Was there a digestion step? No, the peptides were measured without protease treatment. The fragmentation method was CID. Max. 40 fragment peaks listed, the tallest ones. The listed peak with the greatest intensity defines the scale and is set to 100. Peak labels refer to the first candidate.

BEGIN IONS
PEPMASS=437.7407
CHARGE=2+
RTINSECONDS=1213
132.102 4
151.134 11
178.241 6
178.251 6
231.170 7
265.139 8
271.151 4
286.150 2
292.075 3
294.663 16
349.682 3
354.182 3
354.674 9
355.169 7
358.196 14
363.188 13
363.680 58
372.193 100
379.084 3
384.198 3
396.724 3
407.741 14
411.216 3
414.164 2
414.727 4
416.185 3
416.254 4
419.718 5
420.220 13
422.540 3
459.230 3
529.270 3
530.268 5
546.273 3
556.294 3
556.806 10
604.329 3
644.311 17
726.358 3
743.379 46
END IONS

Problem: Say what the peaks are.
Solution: y1+ 132.10, y2+ 231.17, b2+ 271.15, b7-H2O++ 363.19, b7-NH3++ 363.68, b7++ 372.19, y4+ 416.25, b4+ 459.23, b5+ 530.27, y6+ 604.33, b6+ 644.31, b7-NH3+ 726.36, b7+ 743.38

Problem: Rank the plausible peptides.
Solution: NRSTANVL
Certainty: 0.99